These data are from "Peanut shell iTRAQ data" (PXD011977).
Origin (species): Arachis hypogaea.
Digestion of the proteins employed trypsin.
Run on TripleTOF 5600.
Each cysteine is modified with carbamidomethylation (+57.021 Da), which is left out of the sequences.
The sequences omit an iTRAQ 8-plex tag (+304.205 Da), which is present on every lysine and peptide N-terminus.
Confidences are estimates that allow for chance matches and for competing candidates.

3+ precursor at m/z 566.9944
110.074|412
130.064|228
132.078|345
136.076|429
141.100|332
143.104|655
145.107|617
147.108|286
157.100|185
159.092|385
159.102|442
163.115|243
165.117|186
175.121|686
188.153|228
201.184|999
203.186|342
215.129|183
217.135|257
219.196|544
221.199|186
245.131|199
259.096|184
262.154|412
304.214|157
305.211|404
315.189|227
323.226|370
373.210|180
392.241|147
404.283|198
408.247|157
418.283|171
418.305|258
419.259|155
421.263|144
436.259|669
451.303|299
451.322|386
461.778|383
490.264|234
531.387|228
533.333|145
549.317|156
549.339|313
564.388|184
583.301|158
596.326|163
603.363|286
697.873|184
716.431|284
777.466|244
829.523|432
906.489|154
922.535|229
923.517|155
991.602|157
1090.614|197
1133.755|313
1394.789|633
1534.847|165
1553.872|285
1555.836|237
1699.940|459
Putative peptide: MILDEWKR, almost certain
PTMs: only the fixed ones
Chemical formula: C63[13C]14H127N19[15N]2O19S
Error: -7.9 ppm
Share of listed intensity explained: 18%
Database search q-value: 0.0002
Precursor neutral mass: 1697.961 Da
Residues the ladder does not order: L3-D4
Peaks accounted for: immonium W (159.092) | y1 (175.121) | y2(2+) (304.214) | whole tag (305.211) | b1 (436.259) | y4(2+) (461.778) | b2 (549.339) | b5 (906.489) | y4 (922.535)